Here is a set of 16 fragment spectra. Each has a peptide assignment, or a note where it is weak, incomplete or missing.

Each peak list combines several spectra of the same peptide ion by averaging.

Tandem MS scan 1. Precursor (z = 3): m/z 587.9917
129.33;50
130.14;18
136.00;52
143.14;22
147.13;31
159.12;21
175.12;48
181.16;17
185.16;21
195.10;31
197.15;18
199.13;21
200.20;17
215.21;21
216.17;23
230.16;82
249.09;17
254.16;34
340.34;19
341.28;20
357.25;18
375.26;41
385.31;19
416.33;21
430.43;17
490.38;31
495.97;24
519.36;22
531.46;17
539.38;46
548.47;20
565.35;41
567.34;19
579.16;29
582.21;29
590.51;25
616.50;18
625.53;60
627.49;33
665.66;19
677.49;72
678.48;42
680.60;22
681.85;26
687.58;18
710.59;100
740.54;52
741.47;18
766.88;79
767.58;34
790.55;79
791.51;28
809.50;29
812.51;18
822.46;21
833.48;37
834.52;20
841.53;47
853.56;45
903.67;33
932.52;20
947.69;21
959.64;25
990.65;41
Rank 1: TQIGISTAHLLHDSLR
Confidence: confident, 99%
Fragment assignments: 175.12: y1, 230.16: b2, 375.26: y3, 490.38: y4, 495.97: y8^2+, 531.46: y9^2+, 625.53: y11^2+, 627.49: y5, 681.85: y12^2+, 710.59: y13^2+, 740.54: y6, 741.47: y6 iso1, 766.88: y14^2+, 853.56: y7, 990.65: y8

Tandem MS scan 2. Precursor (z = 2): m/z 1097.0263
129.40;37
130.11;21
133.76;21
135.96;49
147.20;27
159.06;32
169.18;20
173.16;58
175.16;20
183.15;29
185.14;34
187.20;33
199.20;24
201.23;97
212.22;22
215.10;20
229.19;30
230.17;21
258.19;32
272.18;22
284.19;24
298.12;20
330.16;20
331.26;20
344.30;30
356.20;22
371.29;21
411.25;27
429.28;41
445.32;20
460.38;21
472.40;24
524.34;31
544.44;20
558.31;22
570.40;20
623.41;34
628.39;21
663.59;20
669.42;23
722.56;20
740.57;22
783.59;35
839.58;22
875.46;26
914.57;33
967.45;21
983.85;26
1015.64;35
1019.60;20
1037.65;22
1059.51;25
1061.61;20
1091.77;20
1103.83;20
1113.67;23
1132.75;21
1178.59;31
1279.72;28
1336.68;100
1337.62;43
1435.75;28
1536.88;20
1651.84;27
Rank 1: TVLDIDTVGTYTMC(cam)YEALK
Confidence: confident, 99%
Fragment assignments: 130.11: y1-17, 135.96: imm(Y), 147.20: y1, 173.16: a2, 183.15: b2-18, 201.23: b2, 411.25: b4-18, 429.28: b4, 460.38: y4, 524.34: b5-18, 623.41: y5, 740.57: b7-18, 783.59: y6, 839.58: b8-18, 914.57: b9 or y7, 1015.64: b10 or y8, 1037.65: y18-18^2+, 1178.59: y9, 1279.72: b12 or y10, 1336.68: y11, 1337.62: y11 iso1, 1435.75: y12, 1536.88: y13, 1651.84: y14

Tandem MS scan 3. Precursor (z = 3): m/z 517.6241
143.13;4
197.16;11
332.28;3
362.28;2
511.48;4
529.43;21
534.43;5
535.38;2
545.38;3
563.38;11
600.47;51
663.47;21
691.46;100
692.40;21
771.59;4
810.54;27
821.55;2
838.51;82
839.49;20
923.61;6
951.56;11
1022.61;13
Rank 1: RIYEEFLAVPVSK
Confidence: fairly confident, 90%
Fragment assignments: 511.48: y5-18, 529.43: y5, 534.43: a4, 545.38: b4-17, 600.47: y6, 663.47: a5, 691.46: b5, 692.40: b5 iso1, 810.54: a6, 821.55: b6-17, 838.51: b6, 839.49: b6 iso1, 923.61: a7, 951.56: b7, 1022.61: b8

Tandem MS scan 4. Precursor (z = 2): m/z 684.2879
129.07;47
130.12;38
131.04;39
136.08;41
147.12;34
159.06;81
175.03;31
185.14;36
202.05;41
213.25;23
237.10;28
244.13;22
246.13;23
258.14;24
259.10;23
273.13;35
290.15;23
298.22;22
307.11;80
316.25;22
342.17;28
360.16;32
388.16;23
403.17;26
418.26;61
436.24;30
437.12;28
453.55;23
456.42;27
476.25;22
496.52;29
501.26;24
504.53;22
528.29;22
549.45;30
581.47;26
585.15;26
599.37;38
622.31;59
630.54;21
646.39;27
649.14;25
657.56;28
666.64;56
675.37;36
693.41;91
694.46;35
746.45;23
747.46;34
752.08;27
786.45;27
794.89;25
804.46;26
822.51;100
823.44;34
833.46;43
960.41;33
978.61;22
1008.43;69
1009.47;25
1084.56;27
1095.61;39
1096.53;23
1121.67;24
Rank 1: TGNSWEAWEC(cam)K
Confidence: confident, 99%
Species: Zea mays
Fragment assignments: 129.07: y1-18, 131.04: a2, 147.12: y1, 273.13: b3, 290.15: y2-17, 307.11: y2, 342.17: b4-18, 360.16: b4, 436.24: y3, 528.29: b5-18, 622.31: y4, 693.41: y5, 694.46: y5 iso1, 746.45: b7, 822.51: y6, 823.44: y6 iso1, 1008.43: y7, 1009.47: y7 iso1, 1095.61: y8, 1096.53: y8 iso1

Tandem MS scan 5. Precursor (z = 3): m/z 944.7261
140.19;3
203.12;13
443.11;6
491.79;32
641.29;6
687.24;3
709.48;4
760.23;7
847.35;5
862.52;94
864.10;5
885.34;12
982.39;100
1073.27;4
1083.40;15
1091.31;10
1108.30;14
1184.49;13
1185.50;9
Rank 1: TEETGNQSN(deam)M(ox)PPSEETTPEYDTTTR
Confidence: tentative, 55%
Next best: TEETGN(deam)QSNM(ox)PPSEETTPEYDTTTR, doubtful, 20%; TEETGNQ(deam)SNM(ox)PPSEETTPEYDTTTR, doubtful, 15%
Fragment assignments (first sequence): 203.12: a2, 491.79: y8^2+, 760.23: b7, 847.35: b8, 862.52: y15^2+, 885.34: y7, 982.39: y8, 1083.40: y9, 1091.31: b10-18, 1184.49: y10, 1185.50: y10 iso1

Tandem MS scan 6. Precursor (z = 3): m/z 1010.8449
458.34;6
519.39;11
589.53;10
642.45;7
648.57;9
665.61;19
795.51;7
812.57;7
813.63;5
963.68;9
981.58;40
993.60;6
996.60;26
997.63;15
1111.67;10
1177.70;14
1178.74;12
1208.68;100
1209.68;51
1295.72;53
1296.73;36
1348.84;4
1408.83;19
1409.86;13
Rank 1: TIETASGHIAPVTC(cam)LALSPDSNYLVTGSR
Confidence: fairly confident, 90%
Fragment assignments: 519.39: y5, 589.53: b12^2+, 642.45: b7-18, 648.57: y12^2+, 795.51: y7, 963.68: b10-18, 981.58: b10, 996.60: y9, 997.63: y9 iso1, 1111.67: y10, 1177.70: b12, 1178.74: b12 iso1, 1208.68: y11, 1209.68: y11 iso1, 1295.72: y12, 1296.73: y12 iso1, 1408.83: y13, 1409.86: y13 iso1

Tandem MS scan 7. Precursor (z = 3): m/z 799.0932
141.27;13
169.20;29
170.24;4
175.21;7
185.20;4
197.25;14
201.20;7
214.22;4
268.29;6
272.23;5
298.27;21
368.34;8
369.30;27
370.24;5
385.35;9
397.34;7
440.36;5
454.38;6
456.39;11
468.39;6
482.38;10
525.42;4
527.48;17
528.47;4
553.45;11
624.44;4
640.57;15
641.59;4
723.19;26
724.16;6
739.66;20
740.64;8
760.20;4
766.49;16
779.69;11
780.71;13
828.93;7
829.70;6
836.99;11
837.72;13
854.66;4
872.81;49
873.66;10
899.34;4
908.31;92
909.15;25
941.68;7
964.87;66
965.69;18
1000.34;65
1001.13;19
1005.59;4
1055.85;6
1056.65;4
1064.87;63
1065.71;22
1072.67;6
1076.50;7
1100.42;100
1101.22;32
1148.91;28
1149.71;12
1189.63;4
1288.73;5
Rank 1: VPAEALAAIDRSEMSDVLAAPLR
Confidence: confident, 99%
Fragment assignments: 169.20: a2, 175.21: y1, 197.25: b2, 268.29: b3, 368.34: y3-17, 369.30: a4, 385.35: y3, 397.34: b4, 440.36: a5, 456.39: y4, 468.39: b5, 482.38: y13^3+, 527.48: y5, 528.47: y5 iso1, 553.45: a6, 640.57: y6, 641.59: y6 iso1, 723.19: y13^2+, 739.66: y7, 740.64: y7 iso1, 766.49: y22^3+, 780.71: y14^2+, 828.93: b16^2+, 836.99: y15^2+, 854.66: y8, 872.81: y16^2+, 908.31: y17^2+, 941.68: y9, 964.87: y18^2+, 1000.34: y19^2+, 1064.87: y20^2+, 1072.67: y10, 1100.42: y21^2+, 1148.91: y22^2+, 1288.73: y12

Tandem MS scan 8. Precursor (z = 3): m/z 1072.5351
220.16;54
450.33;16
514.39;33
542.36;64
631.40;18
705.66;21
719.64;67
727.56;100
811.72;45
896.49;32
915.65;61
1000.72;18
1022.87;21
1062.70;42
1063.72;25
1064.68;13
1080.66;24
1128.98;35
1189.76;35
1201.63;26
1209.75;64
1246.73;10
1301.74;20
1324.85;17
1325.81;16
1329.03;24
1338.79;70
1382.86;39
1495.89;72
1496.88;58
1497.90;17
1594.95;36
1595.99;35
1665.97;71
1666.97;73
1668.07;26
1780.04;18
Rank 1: VHGTFPSFSPDGAHIAVNGDFFSTPGVSVLR
Confidence: fairly confident, 90%
Fragment assignments: 514.39: a5, 542.36: b5, 631.40: b19^3+, 719.64: b14^2+, 727.56: y7, 811.72: b16^2+, 915.65: y9, 1022.87: y20^2+, 1062.70: y10, 1063.72: y10 iso1, 1128.98: y22^2+, 1201.63: a12, 1209.75: y11, 1324.85: y12, 1325.81: y12 iso1, 1329.03: y26-18^2+, 1495.89: y14, 1496.88: y14 iso1, 1594.95: y15, 1595.99: y15 iso1, 1665.97: y16, 1666.97: y16 iso1

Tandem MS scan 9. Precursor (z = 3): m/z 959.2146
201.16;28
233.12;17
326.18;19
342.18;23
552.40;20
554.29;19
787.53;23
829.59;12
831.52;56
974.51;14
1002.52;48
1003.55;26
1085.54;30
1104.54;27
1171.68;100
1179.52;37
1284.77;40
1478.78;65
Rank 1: SVIEVRNGFTFLDLIVIQIESLNKK
Confidence: fairly confident, 90%
Fragment assignments: 552.40: b10^2+, 787.53: b14-18^2+, 831.52: y7, 974.51: a9, 1002.52: b9, 1003.55: b9 iso1, 1085.54: b10-18, 1171.68: y10, 1284.77: y11, 1478.78: b13

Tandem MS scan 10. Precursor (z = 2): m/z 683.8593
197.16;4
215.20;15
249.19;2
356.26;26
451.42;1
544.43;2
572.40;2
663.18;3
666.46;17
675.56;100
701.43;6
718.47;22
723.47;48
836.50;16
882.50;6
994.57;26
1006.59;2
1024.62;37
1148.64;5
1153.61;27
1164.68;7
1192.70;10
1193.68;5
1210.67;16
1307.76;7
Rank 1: RGEFVEYIPTR
Confidence: confident, 99%
Fragment assignments: 197.16: b2-17, 356.26: y3-17, 572.40: b5-17, 701.43: b6-17, 718.47: b6, 994.57: b8, 1006.59: y8-18, 1024.62: y8, 1153.61: y9, 1164.68: a10, 1192.70: b10, 1210.67: y10

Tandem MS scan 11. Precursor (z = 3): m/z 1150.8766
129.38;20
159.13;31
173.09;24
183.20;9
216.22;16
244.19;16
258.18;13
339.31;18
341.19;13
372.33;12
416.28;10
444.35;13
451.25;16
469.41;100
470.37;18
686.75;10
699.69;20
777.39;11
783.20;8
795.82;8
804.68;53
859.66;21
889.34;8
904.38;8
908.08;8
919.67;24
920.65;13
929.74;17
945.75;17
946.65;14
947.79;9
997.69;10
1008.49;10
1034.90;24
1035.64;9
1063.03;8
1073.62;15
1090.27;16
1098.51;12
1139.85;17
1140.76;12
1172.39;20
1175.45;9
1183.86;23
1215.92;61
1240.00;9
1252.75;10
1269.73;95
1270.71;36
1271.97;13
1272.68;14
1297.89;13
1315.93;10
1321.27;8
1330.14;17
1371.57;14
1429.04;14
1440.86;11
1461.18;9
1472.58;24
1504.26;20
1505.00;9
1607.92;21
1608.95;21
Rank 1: SIGWSDM(ox)DLSM(ox)QSSSAQPLKPVQSSSSQPPQK
Confidence: confident, 99%
Fragment assignments: 159.13: imm(W), 173.09: a2, 183.20: b2-18, 258.18: b3, 372.33: y3, 416.28: a4, 444.35: b4, 451.25: y4-18, 469.41: y4, 470.37: y4 iso1, 699.69: y13^2+, 795.82: y15-18^2+, 804.68: y15^2+, 859.66: y16-18^2+, 904.38: y17^2+, 945.75: y9, 1034.90: y20^2+, 1073.62: y10, 1098.51: y21^2+, 1172.39: y22^2+, 1215.92: y23^2+, 1252.75: y12-17, 1269.73: y12, 1270.71: y12 iso1, 1330.14: y25^2+, 1461.18: y27^2+, 1504.26: y28^2+, 1607.92: y15, 1608.95: y15 iso1

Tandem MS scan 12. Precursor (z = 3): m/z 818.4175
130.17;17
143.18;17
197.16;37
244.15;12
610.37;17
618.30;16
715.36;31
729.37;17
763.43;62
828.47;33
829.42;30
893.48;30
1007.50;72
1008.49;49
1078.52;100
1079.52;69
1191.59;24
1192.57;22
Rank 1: VPNQLYLAM(ox)DTLADEFGIGTLR
Confidence: fairly confident, 90%
Species: Zea mays
Fragment assignments: 197.16: b2, 715.36: b6, 763.43: y7, 828.47: b7, 1007.50: y9, 1008.49: y9 iso1, 1078.52: y10, 1079.52: y10 iso1, 1191.59: y11, 1192.57: y11 iso1

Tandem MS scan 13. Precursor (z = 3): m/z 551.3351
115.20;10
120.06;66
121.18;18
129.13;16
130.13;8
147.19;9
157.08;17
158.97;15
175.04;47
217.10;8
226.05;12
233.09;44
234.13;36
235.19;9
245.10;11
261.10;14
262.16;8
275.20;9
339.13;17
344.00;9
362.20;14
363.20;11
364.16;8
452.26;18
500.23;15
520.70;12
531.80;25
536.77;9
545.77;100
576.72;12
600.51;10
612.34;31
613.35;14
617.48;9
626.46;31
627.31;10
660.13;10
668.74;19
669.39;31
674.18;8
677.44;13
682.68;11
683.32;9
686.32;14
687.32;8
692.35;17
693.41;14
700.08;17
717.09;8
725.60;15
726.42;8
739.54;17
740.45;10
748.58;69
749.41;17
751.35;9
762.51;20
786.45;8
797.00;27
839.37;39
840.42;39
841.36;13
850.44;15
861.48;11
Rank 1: RPFVWVVRPNLIR
Confidence: confident, 99%
Fragment assignments: 120.06: imm(F), 129.13: a1, 157.08: y1-18, 158.97: imm(W), 175.04: y1, 500.23: b4, 545.77: parent-18^3+, 576.72: y9^2+, 612.34: y5, 613.35: y5 iso1, 626.46: y10^2+ or b10^2+, 669.39: b5-17, 674.18: b11-18^2+, 686.32: b5, 687.32: b5 iso1, 700.08: y11^2+, 739.54: b12^2+, 748.58: y12^2+

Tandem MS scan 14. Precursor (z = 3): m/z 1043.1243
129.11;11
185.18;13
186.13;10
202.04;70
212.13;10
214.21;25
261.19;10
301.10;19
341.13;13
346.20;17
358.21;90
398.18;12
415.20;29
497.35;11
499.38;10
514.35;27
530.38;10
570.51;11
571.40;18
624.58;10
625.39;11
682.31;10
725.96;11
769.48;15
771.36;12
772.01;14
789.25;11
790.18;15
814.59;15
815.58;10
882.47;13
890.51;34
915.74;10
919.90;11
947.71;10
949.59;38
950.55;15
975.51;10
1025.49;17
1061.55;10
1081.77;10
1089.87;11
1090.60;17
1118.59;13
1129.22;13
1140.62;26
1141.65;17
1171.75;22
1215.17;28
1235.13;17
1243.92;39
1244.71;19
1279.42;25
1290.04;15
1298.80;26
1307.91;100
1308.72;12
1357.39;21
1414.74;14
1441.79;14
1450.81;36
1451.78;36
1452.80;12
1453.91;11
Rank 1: SNVNVGAGSYGGDEANGHGEHLDTSATGDPNK
Confidence: confident, 99%
Fragment assignments: 129.11: y1-18, 185.18: b2-17, 202.04: b2, 261.19: y2, 301.10: b3, 358.21: y3, 398.18: b4-17, 415.20: b4, 497.35: b5-17, 514.35: b5, 530.38: y5, 571.40: b6, 625.39: b7-17, 682.31: b8-17, 769.48: b9-17, 771.36: y8-18, 790.18: y15^2+, 890.51: y9, 949.59: b10, 950.55: b10 iso1, 975.51: y19^2+, 1061.55: y21^2+, 1118.59: y11, 1171.75: y23^2+, 1215.17: y24^2+, 1243.92: y25^2+, 1279.42: y26^2+, 1298.80: y27-18^2+, 1307.91: y27^2+, 1357.39: y28^2+, 1441.79: y14

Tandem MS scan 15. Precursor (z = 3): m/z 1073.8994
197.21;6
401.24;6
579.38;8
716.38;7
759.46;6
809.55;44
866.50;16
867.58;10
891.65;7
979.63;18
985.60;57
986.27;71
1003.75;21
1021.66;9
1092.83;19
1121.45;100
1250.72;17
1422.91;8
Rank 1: TLYFFHGLGVDVPLPVSAERPDAYTSLVR
Confidence: tentative, 60%
Next best: something unlisted, tentative, 40%
Fragment assignments: 197.21: b2-18, 809.55: y7, 866.50: b7, 867.58: b7 iso1, 979.63: b8, 985.60: y18^2+, 1003.75: y9-18, 1021.66: y9, 1092.83: y20^2+, 1121.45: y21^2+, 1250.72: b11

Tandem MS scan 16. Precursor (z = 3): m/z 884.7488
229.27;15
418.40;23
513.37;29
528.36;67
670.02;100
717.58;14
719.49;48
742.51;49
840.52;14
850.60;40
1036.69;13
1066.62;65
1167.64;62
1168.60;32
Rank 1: RLQDTQHSEDQFTSEMSTLGSVR
Confidence: fairly confident, 90%
Fragment assignments: 418.40: y4, 513.37: b4, 670.02: b11^2+, 719.49: y7, 742.51: b6, 850.60: y8, 1066.62: y10, 1167.64: y11, 1168.60: y11 iso1

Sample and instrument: Sample organism: Zea mays. Tandem mass spectra were obtained by HCD. Expect fragment mass errors of up to 0.5 m/z.